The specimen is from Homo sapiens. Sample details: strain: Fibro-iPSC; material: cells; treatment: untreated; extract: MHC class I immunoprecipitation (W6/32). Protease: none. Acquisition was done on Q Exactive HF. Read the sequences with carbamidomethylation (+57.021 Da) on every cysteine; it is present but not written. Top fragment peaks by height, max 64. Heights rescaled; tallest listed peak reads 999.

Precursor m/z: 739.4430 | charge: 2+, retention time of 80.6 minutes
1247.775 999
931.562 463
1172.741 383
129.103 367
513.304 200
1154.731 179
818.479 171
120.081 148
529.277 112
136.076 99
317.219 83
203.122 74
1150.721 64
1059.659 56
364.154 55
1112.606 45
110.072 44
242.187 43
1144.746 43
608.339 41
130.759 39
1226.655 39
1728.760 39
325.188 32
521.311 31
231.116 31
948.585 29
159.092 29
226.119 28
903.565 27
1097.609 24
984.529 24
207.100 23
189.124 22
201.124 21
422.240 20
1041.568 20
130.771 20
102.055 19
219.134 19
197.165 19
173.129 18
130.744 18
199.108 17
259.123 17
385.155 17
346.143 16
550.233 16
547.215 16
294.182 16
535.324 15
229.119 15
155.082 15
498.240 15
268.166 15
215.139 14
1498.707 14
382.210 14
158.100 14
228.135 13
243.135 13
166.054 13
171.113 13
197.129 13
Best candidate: MVPPVQVSPLIKLG
Assignment confidence: good, 90%
Lower-ranked matches: none close
PTMs: none
Chemical formula: C69H120N16O17S
Mass error: -1.6 ppm
Intensity explained: 31%
Protein match: ATP synthase F(0) complex subunit e, mitochondrial (ATP5ME, P56385)
Species: Homo sapiens
Neutral mass: 1476.871 Da
Residues whose order the peaks leave open: M1-V2, P4-I11, L13-G14
Ions assigned: [(189.124, "y2+"), (317.219, "y3+"), (1150.721, "y11+"), (1247.775, "y12+"), (231.116, "b2+"), (171.113, "y2-H2O+"), (203.122, "a2+"), (294.182, "int VPP"), (325.188, "int PVQ"), (422.240, "int PPVQ"), (521.311, "int PPVQV"), (608.339, "int PPVQVS")]